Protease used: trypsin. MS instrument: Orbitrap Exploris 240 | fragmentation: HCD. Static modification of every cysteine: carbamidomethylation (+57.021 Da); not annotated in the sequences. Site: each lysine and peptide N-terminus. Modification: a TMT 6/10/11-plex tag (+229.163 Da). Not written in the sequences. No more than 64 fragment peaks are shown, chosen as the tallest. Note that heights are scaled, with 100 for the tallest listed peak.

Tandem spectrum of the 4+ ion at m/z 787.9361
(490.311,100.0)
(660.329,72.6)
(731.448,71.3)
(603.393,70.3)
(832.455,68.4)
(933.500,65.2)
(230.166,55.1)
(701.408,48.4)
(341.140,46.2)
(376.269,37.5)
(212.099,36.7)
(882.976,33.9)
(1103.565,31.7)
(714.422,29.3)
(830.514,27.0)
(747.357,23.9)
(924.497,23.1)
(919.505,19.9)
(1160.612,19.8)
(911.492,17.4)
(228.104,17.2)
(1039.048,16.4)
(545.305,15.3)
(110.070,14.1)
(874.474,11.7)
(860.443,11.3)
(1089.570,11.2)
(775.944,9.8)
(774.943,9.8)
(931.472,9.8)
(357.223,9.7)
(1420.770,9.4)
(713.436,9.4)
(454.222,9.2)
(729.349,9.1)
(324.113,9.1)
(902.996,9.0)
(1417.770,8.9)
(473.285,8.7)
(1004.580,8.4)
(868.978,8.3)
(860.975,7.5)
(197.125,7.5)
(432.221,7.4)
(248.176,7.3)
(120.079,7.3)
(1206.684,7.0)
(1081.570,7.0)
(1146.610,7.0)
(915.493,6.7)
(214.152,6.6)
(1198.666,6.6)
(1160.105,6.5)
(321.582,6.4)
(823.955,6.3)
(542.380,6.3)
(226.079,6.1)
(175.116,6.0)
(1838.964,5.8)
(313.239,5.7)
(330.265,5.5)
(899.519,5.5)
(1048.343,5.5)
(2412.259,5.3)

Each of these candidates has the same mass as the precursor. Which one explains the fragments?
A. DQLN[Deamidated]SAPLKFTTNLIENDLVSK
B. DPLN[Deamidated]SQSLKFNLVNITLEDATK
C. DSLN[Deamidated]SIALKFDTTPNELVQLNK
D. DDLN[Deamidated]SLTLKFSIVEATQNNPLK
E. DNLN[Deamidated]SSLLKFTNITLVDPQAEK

(C)

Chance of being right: 99%
Identified fragments: Imm-F at 120.08, int(PN) at 212.10, intact tag at 230.17, int(PNE) at 341.14, y1 at 376.27, b2 at 432.22, int(PNEL) at 454.22, y2-17 at 473.29, y2 at 490.31, int(ALK) at 542.38, b3 at 545.31, y3 at 603.39, b4 at 660.33, b9(2+) at 701.41, y4-18 at 713.44, y4-17 at 714.42, b5-18 at 729.35, y4 at 731.45, b5 at 747.36, b10(2+) at 774.94, y5 at 830.51, b11(2+) at 832.46, b6 at 860.44, b12(2+) at 882.98, b13-18(2+) at 924.50, b7 at 931.47, b13(2+) at 933.50, b15(2+) at 1039.05, b16(2+) at 1103.57, b17(2+) at 1160.11